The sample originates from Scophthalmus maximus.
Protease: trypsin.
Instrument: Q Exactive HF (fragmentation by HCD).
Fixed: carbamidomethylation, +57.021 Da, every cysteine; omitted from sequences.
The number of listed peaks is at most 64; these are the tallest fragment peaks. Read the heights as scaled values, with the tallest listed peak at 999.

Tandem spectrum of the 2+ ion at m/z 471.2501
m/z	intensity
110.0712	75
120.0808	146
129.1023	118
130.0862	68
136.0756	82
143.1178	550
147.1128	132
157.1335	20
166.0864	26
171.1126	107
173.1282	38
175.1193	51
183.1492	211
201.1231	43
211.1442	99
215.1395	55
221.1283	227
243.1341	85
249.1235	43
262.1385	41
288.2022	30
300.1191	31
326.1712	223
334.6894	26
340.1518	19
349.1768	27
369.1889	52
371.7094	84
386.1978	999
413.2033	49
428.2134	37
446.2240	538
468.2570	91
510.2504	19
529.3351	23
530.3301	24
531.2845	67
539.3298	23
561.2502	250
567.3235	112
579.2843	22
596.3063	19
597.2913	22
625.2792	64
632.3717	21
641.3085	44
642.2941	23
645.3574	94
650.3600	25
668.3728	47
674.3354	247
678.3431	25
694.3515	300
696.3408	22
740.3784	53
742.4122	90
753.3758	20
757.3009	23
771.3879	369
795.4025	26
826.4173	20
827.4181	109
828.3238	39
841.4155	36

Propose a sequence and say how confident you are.
GIPLDPSDK, very strong

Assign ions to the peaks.
386.20 y7++, 143.12 a2, 446.22 y4, 771.39 y7, 561.25 y5, 674.34 y6, 326.17 PLD internal, 183.15 IP-CO internal, 147.11 y1, 129.10 y1-H2O, 171.11 b2, 211.14 IP internal, 130.09 y1-NH3, 625.28 PLDPSD internal, 413.20 LDPS internal, 262.14 y2, 428.21 y4-H2O, 300.12 DPS internal, 753.38 y7-H2O

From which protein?
EGF-like domain-containing protein (SMAX5B_014046, A0A2U9BGW7), residues 1914 to 1922 (not unique: other genes encoding it, 1).